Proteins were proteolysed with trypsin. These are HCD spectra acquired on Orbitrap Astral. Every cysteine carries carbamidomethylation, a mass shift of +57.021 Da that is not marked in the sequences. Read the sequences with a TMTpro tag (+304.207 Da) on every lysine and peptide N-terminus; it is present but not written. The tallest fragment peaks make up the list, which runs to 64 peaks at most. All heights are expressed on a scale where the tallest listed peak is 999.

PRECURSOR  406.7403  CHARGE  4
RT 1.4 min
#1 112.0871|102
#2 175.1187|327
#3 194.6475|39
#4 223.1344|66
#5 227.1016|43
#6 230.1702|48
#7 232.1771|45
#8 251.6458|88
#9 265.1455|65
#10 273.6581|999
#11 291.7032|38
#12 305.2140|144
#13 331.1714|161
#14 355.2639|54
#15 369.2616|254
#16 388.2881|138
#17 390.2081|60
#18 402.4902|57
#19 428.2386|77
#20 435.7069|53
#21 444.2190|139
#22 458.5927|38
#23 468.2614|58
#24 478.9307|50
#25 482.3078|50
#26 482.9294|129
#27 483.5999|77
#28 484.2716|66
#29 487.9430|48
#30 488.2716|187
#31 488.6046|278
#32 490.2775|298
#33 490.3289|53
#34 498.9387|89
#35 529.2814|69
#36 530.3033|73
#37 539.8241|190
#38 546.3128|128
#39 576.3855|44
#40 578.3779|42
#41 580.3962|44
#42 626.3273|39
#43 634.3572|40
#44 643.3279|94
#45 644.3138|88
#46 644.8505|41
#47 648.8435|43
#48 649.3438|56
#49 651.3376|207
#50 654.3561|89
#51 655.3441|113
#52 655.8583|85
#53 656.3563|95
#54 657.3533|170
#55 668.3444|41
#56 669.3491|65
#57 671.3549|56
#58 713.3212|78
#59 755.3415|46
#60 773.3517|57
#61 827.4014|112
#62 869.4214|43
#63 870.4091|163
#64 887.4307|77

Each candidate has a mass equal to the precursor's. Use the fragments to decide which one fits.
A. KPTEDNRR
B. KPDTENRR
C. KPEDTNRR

Candidate C, KPEDTNRR.

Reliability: secure
What each peak is: y4^2 273.6581, y1 175.1187, b1^2 369.2616, b4^2 539.8241, y7-17 870.4091, y5^2 331.1714, cleaved tag 305.2140, y7^2 444.2190, y4 546.3128, immonium R-17 112.0871, y5-18 643.3279, y5-17 644.3138, PEDTNR internal 713.3212, y3-17 428.2386, y7 887.4307, y4-17 529.2814, y3^2 223.1344, y4-17^2 265.1455, y6-17 773.3517, y7-17^2 435.7069, b3^2 482.3078, PE internal 227.1016, y7-18 869.4214